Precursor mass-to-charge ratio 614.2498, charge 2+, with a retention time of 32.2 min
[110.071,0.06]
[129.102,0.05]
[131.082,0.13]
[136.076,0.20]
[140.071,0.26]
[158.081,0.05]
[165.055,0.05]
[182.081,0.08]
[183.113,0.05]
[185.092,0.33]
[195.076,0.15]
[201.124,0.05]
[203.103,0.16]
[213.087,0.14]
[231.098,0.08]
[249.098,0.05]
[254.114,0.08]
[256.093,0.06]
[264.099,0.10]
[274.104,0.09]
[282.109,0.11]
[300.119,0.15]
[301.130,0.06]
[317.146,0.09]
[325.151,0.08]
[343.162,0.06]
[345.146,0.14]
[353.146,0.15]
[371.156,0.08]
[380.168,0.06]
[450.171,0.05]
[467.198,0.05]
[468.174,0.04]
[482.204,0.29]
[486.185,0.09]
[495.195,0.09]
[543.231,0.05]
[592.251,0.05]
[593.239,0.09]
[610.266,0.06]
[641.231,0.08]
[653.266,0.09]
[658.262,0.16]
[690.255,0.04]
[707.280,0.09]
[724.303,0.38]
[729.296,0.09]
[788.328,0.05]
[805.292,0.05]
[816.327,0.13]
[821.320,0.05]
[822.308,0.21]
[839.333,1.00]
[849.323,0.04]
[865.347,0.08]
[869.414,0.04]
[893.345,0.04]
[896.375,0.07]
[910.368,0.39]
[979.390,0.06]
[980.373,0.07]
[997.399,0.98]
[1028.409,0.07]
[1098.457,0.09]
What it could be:
#1 ETSADNQHYY (secure, 99%)
Calculated monoisotopic mass: 1226.4840 Da
Explained intensity: 67%
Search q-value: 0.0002
Species: Homo sapiens
Observed mass: 1226.485 Da
Order taken from the database: none
Ion assignments:
| m/z | ion |
|---|---|
| 110.071 | immonium H |
| 136.076 | immonium Y |
| 182.081 | y1 |
| 203.103 | a2 |
| 213.087 | b2-18 |
| 231.098 | b2 |
| 256.093 | int. SAD-18 |
| 274.104 | int. SAD |
| 300.119 | b3-18 |
| 301.130 | int. HY |
| 345.146 | y2 |
| 371.156 | b4-18 |
| 380.168 | int. NQH |
| 482.204 | y3 |
| 486.185 | b5-18 |
| 495.195 | int. DNQH |
| 543.231 | int. NQHY |
| 592.251 | y4-18 |
| 593.239 | y4-17 |
| 610.266 | y4 |
| 707.280 | y5-17 |
| 724.303 | y5 |
| 821.320 | y6-18 |
| 822.308 | y6-17 |
| 839.333 | y6 |
| 865.347 | b8-18 |
| 893.345 | y7-17 |
| 910.368 | y7 |
| 979.390 | y8-18 |
| 980.373 | y8-17 |
| 997.399 | y8 |
| 1028.409 | b9-18 |
| 1098.457 | y9 |

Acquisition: This sample is of Homo sapiens origin. Sample conditions: material: primary tumor tissue (colon); clinical group: colorectal adenocarcinoma; extract: HLA class I peptides (W6/32 immunoprecipitation). Note that the peptides were measured with no protease digestion. The measurements were made on Orbitrap Ascend.